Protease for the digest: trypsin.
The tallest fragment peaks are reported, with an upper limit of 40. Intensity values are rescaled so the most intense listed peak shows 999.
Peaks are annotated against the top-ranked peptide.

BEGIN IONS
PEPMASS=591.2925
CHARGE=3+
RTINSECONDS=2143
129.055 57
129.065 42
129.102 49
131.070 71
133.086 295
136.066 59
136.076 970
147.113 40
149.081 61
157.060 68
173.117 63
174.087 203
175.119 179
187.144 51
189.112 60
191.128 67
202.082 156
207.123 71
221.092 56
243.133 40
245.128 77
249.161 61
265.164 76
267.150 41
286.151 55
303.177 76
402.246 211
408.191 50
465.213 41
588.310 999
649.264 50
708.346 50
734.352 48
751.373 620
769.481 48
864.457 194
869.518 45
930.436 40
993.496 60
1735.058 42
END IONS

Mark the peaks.
* 175.12 = y(1) +R
* 303.18 = y(2) +Q
* 402.25 = y(3) +V
* 588.31 = y(5) +GE
* 751.37 = y(6) +Y
* 864.46 = y(7) +L
* 993.50 = y(8) +E
* 202.08 = b(2) +NS
* 286.15 = y(2)-NH3
* 734.35 = y(6)-NH3
* 649.26 = b(6)-NH3
* 174.09 = a(2)
* 221.09 = internal-YG
* 243.13 = internal-LE
* 245.13 = internal-PF
* 408.19 = internal-PFY
* 465.21 = internal-PFYG
* 136.08 = immonium Y

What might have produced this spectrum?
NSPFYGLELYGEVQR, 99%

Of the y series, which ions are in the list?
y1, y2, y3, y5, y6, y7 and y8.

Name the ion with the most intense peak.
m/z 588.310 = y(5); the last 5 residues (GEVQR), charge 1+.